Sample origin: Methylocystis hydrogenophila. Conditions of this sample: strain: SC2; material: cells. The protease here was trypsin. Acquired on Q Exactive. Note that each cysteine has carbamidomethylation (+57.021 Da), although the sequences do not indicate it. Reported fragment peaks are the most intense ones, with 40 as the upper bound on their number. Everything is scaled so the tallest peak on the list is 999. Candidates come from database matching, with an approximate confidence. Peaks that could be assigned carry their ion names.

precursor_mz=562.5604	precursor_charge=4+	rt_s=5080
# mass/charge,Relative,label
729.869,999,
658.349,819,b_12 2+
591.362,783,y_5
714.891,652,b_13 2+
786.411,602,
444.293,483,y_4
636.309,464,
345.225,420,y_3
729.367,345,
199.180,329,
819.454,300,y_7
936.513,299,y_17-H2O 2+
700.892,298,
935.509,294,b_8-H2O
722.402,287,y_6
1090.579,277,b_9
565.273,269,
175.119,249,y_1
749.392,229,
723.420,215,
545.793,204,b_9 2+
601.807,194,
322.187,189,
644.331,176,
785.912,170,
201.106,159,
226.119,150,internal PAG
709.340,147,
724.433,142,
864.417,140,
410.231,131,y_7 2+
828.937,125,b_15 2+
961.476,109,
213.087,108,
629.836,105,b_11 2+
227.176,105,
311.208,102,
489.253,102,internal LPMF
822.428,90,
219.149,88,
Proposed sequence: LPFVERPNHPAGLPMFVVAR
P(correct): 90%